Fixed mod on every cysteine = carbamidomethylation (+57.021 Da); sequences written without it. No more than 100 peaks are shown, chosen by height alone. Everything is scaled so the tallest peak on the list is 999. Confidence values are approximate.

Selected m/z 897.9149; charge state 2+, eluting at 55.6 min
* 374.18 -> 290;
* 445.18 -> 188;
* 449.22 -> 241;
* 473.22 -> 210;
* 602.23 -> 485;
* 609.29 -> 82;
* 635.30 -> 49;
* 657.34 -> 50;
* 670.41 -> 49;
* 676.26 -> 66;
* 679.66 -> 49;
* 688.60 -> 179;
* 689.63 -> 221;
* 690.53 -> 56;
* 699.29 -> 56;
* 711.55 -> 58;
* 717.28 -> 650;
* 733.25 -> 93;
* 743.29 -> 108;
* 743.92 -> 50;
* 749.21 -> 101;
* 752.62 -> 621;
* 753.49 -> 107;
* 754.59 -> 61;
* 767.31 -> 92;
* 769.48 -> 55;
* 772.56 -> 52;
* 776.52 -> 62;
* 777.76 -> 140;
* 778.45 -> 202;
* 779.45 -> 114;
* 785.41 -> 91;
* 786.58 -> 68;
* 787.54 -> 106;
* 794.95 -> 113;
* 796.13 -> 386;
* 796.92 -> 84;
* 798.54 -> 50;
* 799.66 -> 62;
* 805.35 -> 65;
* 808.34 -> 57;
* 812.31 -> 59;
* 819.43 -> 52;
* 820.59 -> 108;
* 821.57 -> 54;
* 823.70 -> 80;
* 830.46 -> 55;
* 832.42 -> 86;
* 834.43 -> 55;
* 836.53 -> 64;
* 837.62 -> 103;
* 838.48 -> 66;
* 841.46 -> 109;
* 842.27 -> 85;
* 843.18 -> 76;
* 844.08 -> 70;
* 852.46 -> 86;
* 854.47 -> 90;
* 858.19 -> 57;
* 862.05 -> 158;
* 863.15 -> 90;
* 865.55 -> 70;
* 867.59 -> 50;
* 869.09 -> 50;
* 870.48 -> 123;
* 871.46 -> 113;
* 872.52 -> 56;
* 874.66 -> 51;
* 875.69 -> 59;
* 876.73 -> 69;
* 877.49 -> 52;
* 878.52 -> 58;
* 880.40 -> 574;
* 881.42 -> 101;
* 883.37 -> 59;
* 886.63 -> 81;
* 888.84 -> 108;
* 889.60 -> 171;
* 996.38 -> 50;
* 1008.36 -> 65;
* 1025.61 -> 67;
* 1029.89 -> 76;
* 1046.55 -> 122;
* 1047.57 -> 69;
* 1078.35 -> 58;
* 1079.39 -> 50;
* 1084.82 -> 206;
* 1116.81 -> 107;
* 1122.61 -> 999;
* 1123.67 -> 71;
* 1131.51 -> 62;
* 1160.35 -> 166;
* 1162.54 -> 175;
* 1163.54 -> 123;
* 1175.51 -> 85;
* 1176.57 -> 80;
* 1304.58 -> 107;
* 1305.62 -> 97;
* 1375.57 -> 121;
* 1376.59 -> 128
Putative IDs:
#1 IMEMKHEFEEAKSW - 0.99
Mods: none
Formula: C80H119N19O24S2
Error: +2.0 ppm
Bond coverage: 10 of 13
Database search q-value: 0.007
Source protein: Mannosyl-oligosaccharide 1,2-alpha-mannosidase IA (MAN1A1, P33908)
Protein positions: 250-263
Organism: Homo sapiens
Residues whose order the peaks leave open: M2-E3, M4-K5, E7-F8
Labelled peaks: b3 (374.18) | y4-H2O (473.22) | y5-H2O (602.23) | y6 (749.21) | b12(2+) (752.62) | b13(2+) (796.13) | y13(2+) (841.46) | y7-H2O (878.52) | prec-H2O(2+) (888.84) | y8-NH3 (1008.36) | y8 (1025.61) | b8 (1046.55) | b8 iso1 (1047.57) | y9 (1162.54) | y9 iso1 (1163.54) | b9 (1175.51) | b10 (1304.58) | b10 iso1 (1305.62) | b11 (1375.57) | b11 iso1 (1376.59)

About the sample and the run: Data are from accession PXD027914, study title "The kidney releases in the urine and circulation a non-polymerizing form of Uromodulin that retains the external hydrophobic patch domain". The sample comes from Homo sapiens. The sample: method: Orbitrap Fusion Lumos, chymotrypsin digest, CID. The digest was prepared with chymotrypsin. How were the ions fragmented? By CID. Fragments were measured at unit resolution, so match them within 0.5 m/z.